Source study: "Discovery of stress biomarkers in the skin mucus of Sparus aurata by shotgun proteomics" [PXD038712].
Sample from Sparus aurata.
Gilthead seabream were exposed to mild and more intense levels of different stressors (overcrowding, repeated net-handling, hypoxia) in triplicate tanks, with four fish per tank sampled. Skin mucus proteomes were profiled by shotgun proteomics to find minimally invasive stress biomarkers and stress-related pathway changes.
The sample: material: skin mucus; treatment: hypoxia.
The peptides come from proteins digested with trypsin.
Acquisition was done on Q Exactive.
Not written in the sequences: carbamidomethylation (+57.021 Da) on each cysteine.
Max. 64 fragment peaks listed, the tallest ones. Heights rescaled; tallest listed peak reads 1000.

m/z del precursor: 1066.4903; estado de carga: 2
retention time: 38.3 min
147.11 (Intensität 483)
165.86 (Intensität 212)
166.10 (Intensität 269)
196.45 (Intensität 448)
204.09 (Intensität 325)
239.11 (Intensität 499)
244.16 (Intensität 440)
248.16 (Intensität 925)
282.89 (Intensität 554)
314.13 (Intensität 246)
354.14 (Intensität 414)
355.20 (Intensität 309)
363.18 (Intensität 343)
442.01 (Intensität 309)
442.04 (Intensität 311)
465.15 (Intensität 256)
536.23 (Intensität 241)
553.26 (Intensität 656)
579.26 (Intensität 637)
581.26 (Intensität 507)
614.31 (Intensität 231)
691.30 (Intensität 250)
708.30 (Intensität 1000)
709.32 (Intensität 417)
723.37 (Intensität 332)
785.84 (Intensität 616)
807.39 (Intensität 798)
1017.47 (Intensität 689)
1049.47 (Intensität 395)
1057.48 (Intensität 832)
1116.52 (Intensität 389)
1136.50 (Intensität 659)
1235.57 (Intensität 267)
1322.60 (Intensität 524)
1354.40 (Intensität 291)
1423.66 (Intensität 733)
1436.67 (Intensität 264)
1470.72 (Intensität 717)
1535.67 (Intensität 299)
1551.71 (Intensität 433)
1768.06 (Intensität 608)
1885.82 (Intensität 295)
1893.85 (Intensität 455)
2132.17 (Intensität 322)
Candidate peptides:
  HTDNLQTSVSNQVETDDTK | 98%
Modified residues: none
Monoisotopic mass: 2130.9665 Da
Backbone bonds with an ion: 13 of 18
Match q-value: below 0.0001
Taxon: Sparus aurata
Order not fixed by the main ion series: H1-T2, N4-L5, N11-V13, T15-D16
Peak identities: 708.30 y6, 248.16 y2, 1057.48 precursor-H2O++, 1423.66 y13, 1136.50 y10, 579.26 y5, 1322.60 y12, 581.26 b5, 239.11 b2, 147.11 y1, 1893.85 y17, 1551.71 y14, 709.32 b6, 354.14 b3, 1049.47 y9, 363.18 y3, 1235.57 y11